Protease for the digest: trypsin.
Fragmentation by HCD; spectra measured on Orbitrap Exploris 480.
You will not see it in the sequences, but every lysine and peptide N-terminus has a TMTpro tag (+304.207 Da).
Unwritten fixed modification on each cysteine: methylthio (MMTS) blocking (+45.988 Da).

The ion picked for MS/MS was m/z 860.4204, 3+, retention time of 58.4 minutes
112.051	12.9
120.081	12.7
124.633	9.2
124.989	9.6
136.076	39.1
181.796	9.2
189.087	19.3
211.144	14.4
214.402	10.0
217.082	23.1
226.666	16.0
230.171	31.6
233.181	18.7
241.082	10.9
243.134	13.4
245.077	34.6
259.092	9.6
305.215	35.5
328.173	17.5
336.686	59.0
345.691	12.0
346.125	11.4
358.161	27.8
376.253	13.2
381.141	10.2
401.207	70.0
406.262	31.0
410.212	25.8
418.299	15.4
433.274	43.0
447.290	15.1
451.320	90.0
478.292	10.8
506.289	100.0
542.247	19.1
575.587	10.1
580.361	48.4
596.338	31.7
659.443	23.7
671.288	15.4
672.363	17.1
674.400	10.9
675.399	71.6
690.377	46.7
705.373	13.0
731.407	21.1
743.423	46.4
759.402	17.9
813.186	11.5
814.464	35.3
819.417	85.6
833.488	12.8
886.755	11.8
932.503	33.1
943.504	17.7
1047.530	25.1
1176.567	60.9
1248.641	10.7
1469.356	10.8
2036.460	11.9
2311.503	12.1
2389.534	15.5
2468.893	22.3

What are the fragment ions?
y1 +K: 451.320
y2 +E: 580.361
y3 +Y: 743.423
y4 +A: 814.464
y5 +E: 943.504
b2 +SN: 506.289
b4 +PS: 690.377
b5 +E: 819.417
b6 +L: 932.503
b7 +D: 1047.530
b8 +E: 1176.567
b4-H2O: 672.363
a2: 478.292
SEE internal: 346.125
ELD internal: 358.161
PSELD internal: 542.247
PSELDE internal: 671.288
imm. Y: 136.076
whole tag: 305.215

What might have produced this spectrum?
* SNPSELDELMSEEAYEK: confident

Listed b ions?
b2, b4, b5, b6, b7 and b8.